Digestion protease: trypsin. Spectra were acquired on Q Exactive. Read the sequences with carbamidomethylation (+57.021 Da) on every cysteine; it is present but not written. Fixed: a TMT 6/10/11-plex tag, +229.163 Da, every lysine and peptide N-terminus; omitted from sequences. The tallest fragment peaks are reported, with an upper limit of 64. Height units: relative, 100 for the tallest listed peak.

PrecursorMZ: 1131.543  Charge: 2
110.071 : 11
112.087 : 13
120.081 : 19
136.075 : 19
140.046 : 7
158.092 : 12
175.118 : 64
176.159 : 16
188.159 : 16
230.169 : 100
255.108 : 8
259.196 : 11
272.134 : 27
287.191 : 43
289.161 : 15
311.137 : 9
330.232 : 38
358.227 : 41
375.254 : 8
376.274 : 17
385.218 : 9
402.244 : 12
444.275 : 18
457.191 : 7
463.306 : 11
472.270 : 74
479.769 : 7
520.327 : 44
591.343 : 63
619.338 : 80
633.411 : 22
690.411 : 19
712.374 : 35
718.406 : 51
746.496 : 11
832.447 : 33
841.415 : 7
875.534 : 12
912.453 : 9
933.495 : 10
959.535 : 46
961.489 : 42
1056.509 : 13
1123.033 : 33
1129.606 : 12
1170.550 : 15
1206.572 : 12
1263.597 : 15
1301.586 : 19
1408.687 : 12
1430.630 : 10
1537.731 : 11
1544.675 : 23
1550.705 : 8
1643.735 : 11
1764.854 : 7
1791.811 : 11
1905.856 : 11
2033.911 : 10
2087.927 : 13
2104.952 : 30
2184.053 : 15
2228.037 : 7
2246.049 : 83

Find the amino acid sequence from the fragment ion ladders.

The precursor ion at m/z 1131.543 carries charge 2+, so its neutral mass is 2261.071 Da.

Reading the y ions from the C-terminus, with water plus a proton (19.018) as the start:
y1 175.118: +156.100 = R
y2 289.161: +114.043 = N
y3 402.244: +113.083 = L/I
y5 712.374: +310.130 = a gap that may be F + Y (this step gives no order)
y6 841.415: +129.041 = E
y7 912.453: +71.038 = A
y9 1056.509: +144.056 = a gap that may be G + S (this step gives no order)
y10 1170.550: +114.041 = N
y11 1301.586: +131.036 = M
y12 1430.630: +129.044 = E
y13 1544.675: +114.045 = N
y14 1643.735: +99.060 = V
Whole peptide (MH+) minus the last y ion: 618.34 = an unread stretch

Start at 1.007 (a proton) and follow the b series from the N-terminus:
b1 287.191: +286.184 = G with the terminal +229.16
b2 358.227: +71.036 = A
b3 472.270: +114.043 = N
b4 619.338: +147.068 = F
b5 718.406: +99.068 = V
b6 832.447: +114.041 = N
b7 961.489: +129.042 = E
b9 1206.572: +245.083 = a gap that may be M + N (this step gives no order)
b10 1263.597: +57.025 = G
b? 1550.705: +287.108 = a gap that may be T + W (this step gives no order)

From b 1263.597, y 912.453 and the neutral mass: 87.04 = S

Sequence with mass gaps: GANFVNEMNGSAE[310.130]LNR. Leu and Ile weigh the same, so both are written L.

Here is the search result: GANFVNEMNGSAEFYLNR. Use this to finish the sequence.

Gap 310.130 -> FY (310.132)
The peptide's calculated mass is 2261.074 Da.

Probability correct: 0.99
Annotation: 175.118 (y1), 289.161 (y2), 402.244 (y3), 712.374 (y5), 841.415 (y6), 912.453 (y7), 1056.509 (y9), 1170.550 (y10), 1301.586 (y11), 1430.630 (y12), 1544.675 (y13), 1643.735 (y14), 287.191 (b1), 358.227 (b2), 472.270 (b3), 619.338 (b4), 718.406 (b5), 832.447 (b6), 961.489 (b7), 1206.572 (b9), 1263.597 (b10), 1550.705 (b13), 158.092 (y1-17), 272.134 (y2-17), 385.218 (y3-17), 259.196 (a1), 330.232 (a2), 444.275 (a3), 591.343 (a4), 690.411 (a5), 933.495 (a7), 1123.033 (p-17^2), 311.137 (int. FY), 112.087 (Imm-R-17), 120.081 (Imm-F), 136.075 (Imm-Y), 230.169 (intact tag)